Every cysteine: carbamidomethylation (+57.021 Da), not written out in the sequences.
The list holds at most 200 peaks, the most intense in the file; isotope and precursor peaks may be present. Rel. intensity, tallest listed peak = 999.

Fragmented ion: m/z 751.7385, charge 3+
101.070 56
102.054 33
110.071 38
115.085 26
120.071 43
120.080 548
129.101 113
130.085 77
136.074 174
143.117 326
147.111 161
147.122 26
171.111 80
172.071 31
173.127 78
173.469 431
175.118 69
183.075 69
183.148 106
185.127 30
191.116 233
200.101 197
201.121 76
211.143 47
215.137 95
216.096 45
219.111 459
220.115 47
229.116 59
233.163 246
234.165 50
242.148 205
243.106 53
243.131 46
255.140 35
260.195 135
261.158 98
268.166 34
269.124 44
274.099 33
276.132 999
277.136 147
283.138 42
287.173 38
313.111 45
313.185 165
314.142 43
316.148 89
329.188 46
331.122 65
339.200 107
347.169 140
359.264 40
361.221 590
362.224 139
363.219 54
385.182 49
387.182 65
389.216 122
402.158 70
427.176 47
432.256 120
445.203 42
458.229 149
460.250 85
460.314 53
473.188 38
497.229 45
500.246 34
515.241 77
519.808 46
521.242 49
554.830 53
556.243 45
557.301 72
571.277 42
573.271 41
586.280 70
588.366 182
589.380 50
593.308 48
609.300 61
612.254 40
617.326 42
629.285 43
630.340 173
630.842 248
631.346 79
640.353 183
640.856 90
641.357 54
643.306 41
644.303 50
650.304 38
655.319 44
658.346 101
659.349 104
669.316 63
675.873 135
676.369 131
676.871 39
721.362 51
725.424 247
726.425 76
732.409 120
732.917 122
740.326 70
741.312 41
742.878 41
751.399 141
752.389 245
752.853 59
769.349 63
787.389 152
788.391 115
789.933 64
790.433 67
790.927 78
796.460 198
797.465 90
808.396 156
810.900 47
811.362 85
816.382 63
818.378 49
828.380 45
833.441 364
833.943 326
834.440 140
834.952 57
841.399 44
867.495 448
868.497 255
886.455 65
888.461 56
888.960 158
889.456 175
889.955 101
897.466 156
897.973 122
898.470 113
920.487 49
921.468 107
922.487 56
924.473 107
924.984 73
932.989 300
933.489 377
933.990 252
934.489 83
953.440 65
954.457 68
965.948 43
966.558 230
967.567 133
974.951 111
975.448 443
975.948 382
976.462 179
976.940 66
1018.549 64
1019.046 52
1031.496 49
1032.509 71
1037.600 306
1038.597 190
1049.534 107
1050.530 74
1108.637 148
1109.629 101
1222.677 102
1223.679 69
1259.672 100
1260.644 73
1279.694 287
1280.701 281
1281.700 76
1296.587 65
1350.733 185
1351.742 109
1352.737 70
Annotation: y_1 +K 147.111; y_2 +L 260.195; y_3 +V 359.264; y_4 +T 460.314; y_6 +GA 588.366; y_7 +H 725.424; y_7++ 363.219; y_8 +A 796.460; y_9 +A 867.495; y_10 +V 966.558; y_11 +A 1037.600; y_12 +A 1108.637; y_13 +N 1222.677; y_14 +G 1279.694; y_14++ 640.353; y_15 +A 1350.733; y_15++ 675.873; y_16++ +L 732.409; y_17++ +D 789.933; y_18++ +S 833.441; y_19++ +Q 897.466; y_20++ +A 932.989; b_2 +FA 219.111; b_3 +G 276.132; b_4 +I 389.216; b_5 +A 460.250; b_11 1031.496; y_1-H2O 129.101; y_1-NH3 130.085; y_19-H2O++ 888.461; y_19-NH3++ 888.960; y_20-NH3++ 924.473; b_6-NH3 571.277; a_2 191.116; a_4 361.221; a_5 432.256; internal GI-CO 143.117; internal GI 171.111; internal GN 172.071; internal TV-CO 173.127; internal IA 185.127; internal AQ 200.101; internal TV 201.121; internal QS 216.096; internal DL 229.116; internal AGI 242.148; internal AGN 243.106; internal QSD-H2O 313.111; internal IAQ 313.185; internal AGNA 314.142; internal SDL 316.148; internal QSD 331.122; internal SDLA 387.182; internal AQSD 402.158; immonium Q 101.070; immonium H 110.071; immonium F 120.080; b_2 iso1 220.115; b_3 iso1 277.136; a_4 iso1 362.224; y_14++ iso1 640.856; y_14++ iso2 641.357; y_15++ iso1 676.369; y_15++ iso2 676.871; y_7 iso1 726.425; y_16++ iso1 732.917; y_17++ iso1 790.433; y_8 iso1 797.465; y_18++ iso1 833.943; y_18++ iso2 834.440; y_9 iso1 868.497; y_19-NH3++ iso1 889.456; y_19-NH3++ iso2 889.955; y_19++ iso1 897.973; y_19++ iso2 898.470; y_20++ iso1 933.489; y_20++ iso2 933.990; y_20++ iso3 934.489; y_10 iso1 967.567; y_11 iso1 1038.597; y_13 iso1 1223.679; y_14 iso1 1280.701; y_14 iso2 1281.700; y_15 iso1 1351.742; y_15 iso2 1352.737
Potential peptides: {"FAGIAQSDLAGNAAVAAHGATVLK": "99%"}
Modified residues: none
Calculated monoisotopic mass: 2252.1913 Da
Matched intensity: 62%
Cleavages seen: 21 of 23
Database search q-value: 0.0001
Order not shown by the fragments: F1-A2, G19-A20
Probable second peptide in the scan: IEPLQISSLSEASK [z=2] - b_2 243.131; y_7 721.362; y_8 808.396; y_10 1049.534; y_12 1259.672

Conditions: The sample analysed here came from Labeo rohita. Experimental condition: material: intestine tissue; treatment: vehicle (PBS injection); time: 48 hours post infection. Cleaved with trypsin. Instrument: Orbitrap Fusion; fragmentation: HCD.